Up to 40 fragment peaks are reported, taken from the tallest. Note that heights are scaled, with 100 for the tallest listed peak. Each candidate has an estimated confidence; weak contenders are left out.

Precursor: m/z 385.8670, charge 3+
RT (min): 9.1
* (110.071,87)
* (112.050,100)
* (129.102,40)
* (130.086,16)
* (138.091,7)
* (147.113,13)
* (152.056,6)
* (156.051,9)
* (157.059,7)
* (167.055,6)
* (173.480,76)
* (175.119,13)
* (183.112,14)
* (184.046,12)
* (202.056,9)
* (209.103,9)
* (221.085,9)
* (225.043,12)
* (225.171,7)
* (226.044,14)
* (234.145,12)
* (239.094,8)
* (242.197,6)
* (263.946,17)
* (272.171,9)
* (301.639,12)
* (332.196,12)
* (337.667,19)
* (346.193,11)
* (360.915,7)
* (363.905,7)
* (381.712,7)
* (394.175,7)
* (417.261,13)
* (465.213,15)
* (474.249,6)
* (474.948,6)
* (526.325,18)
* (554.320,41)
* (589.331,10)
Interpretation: RIFHHAC[+57.0215]SK [0.99]
Modified residues: carbamidomethylation on C7; Formula: C50H78N18O12S; Theoretical neutral mass: 1154.5767 Da; Error: +2.1 ppm; Matched intensity: 42%; Bond coverage: 6 of 8; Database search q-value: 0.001; Protein match: HAD family hydrolase (K1I37_21270, T0CWP6); Species: Alicyclobacillus acidoterrestris; Order not fixed by the main ion series: R1-F3
Peak labels: imm H 110.071; b4+ 554.320; y1-H2O+ 129.102; a4+ 526.325; y1-NH3+ 130.086; y4+ 465.213; b3+ 417.261; y1+ 147.113; y2+ 234.145; y5++ 301.639; b5++ 346.193; b6++ 381.712; y3+ 394.175; a2+ 242.197

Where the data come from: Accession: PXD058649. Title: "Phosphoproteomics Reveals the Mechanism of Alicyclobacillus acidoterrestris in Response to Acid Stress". Taxon: Alicyclobacillus acidoterrestris. Recorded for this sample: material: cells; medium: AAM medium. Proteolysis was carried out with trypsin. Instrument and fragmentation method: Q Exactive HF, HCD.